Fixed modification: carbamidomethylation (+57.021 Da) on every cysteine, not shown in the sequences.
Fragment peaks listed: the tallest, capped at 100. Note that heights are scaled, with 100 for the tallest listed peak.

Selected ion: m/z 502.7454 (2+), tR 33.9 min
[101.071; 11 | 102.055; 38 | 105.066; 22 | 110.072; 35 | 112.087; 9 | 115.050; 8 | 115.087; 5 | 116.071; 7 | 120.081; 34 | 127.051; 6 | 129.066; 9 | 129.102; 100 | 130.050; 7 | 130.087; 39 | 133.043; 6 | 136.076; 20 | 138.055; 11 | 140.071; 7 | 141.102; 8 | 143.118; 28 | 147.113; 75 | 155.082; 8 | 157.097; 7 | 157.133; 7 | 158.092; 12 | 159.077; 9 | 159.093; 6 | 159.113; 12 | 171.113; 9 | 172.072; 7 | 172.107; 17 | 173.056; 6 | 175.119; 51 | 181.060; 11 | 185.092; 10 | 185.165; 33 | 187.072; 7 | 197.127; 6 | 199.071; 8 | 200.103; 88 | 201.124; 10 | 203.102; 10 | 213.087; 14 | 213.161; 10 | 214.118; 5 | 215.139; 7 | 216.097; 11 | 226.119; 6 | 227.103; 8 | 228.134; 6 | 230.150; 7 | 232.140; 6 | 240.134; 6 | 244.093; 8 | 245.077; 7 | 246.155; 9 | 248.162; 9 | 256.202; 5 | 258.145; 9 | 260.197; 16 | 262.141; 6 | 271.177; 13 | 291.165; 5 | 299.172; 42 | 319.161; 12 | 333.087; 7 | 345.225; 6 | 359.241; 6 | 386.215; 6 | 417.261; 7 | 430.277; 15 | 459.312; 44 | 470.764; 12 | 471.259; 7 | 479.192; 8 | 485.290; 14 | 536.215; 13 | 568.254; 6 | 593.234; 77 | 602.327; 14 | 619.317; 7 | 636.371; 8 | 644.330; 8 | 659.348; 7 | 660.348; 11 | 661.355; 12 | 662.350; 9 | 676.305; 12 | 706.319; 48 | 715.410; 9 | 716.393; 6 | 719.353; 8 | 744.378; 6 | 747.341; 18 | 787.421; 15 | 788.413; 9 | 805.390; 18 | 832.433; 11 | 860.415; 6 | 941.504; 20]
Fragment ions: 147.113 -> y1 +K | 262.141 -> y2 +D | 319.161 -> y3 +G | 479.192 -> y4 +C | 536.215 -> y5 +G | 593.234 -> y6 +G | 706.319 -> y7 +L | 805.390 -> y8 +V | 200.103 -> b2 +(carb)-GV | 299.172 -> b3 +V | 129.102 -> y1-H2O | 130.087 -> y1-NH3 | 172.107 -> a2 | 271.177 -> a3 | 228.134 -> LGG internal | 333.087 -> CGD internal | 133.043 -> imm(C(cam))
Suggested sequence: (carb)-GVVLGGCGDK
Certainty: 0.99
Elemental formula: C40H69N13O15S; Monoisotopic mass: 1003.4757 Da; Error: +0.6 ppm; Bonds covered: 8 of 9; Protein match: 4-aminobutyrate aminotransferase, mitochondrial (ABAT, P80404); Position in protein: 461-470; Order taken from the database: G1-V2

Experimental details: Sampled organism(s): Homo sapiens. Sample details: material: liver tissue; method: LC-MS/MS, Q Exactive HF. Proteolytic enzyme: trypsin. Fragmentation mode: HCD.